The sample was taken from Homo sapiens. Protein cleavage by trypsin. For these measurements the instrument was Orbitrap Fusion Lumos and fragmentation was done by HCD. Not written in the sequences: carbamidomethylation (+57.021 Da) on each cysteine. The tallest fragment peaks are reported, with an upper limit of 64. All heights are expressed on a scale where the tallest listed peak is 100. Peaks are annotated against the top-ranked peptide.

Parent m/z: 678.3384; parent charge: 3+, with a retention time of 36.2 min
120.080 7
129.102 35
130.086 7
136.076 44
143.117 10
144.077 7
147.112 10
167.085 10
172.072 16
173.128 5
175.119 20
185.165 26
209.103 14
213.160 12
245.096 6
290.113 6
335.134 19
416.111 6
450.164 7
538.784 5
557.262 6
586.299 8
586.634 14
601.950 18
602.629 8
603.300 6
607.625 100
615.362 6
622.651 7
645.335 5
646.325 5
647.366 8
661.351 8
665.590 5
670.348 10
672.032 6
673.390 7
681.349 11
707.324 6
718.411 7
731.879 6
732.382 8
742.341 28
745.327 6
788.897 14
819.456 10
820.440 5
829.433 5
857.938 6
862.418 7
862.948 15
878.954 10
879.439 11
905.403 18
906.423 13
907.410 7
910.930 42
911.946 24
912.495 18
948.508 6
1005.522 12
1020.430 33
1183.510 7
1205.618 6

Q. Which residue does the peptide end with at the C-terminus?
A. R, arginine.

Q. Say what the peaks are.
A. 175.119 y1, 185.165 a2, 213.160 b2, 538.784 y10^2, 603.300 y11^2, 647.366 y5, 681.349 y13^2, 718.411 y6, 731.879 y14^2, 732.382 y14^2 13C, 788.897 y15^2, 819.456 y7, 862.418 y16^2, 910.930 y17^2, 948.508 y8, 1005.522 y9, 1205.618 y11

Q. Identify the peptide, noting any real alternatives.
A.
1) VLPM(ox)NTGVEAGETACKLAR | very strong, 99%

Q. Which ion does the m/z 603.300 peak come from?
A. That's y11^2 at m/z 603.300, in other words the last 11 residues (EAGETACKLAR), charge 2+.

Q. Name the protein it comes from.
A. Ornithine aminotransferase, mitochondrial (OAT, P04181), residues 136 to 154.

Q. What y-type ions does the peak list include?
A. y1, y5, y6, y7, y8, y9, y10, y11, y13, y14, y15, y16 and y17.